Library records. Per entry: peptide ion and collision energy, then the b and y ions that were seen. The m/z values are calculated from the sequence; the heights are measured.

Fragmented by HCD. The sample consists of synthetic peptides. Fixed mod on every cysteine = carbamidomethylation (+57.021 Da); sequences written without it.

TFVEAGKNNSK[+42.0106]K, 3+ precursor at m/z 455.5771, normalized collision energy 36
mz:147.113 ab:849 = y1
mz:249.123 ab:809 = b2
mz:317.218 ab:559 = y2
mz:380.719 ab:190 = y6^2
mz:404.250 ab:420 = y3
mz:409.230 ab:480 = y7^2
mz:444.749 ab:759 = y8^2
mz:509.270 ab:390 = y9^2
mz:518.293 ab:400 = y4
mz:558.804 ab:270 = y10^2
mz:632.336 ab:969 = y5
mz:760.431 ab:110 = y6
mz:817.453 ab:629 = y7
mz:888.490 ab:999 = y8
mz:1017.532 ab:330 = y9

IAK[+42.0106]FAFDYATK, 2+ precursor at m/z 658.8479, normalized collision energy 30
mz:147.113 ab:100 = y1
mz:185.128 ab:240 = b2
mz:248.160 ab:100 = y2
mz:319.198 ab:80 = y3
mz:355.234 ab:649 = b3
mz:482.261 ab:190 = y4
mz:502.302 ab:10 = b4
mz:566.787 ab:300 = y9^2
mz:573.340 ab:10 = b5
mz:597.288 ab:110 = y5
mz:602.306 ab:60 = y10^2
mz:744.356 ab:280 = y6
mz:815.393 ab:669 = y7
mz:962.462 ab:999 = y8
mz:1132.567 ab:280 = y9
mz:1203.604 ab:180 = y10

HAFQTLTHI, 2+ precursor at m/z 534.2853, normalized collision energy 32
mz:132.102 ab:40 = y1
mz:209.103 ab:999 = b2
mz:269.161 ab:819 = y2
mz:356.172 ab:130 = b3
mz:370.208 ab:280 = y3
mz:400.208 ab:50 = b7^2
mz:468.738 ab:120 = b8^2
mz:483.293 ab:70 = y4
mz:484.230 ab:110 = b4
mz:584.340 ab:110 = y5
mz:585.278 ab:130 = b5
mz:698.362 ab:170 = b6
mz:712.399 ab:60 = y6
mz:799.410 ab:320 = b7
mz:859.467 ab:370 = y7
mz:930.504 ab:220 = y8
mz:936.469 ab:20 = b8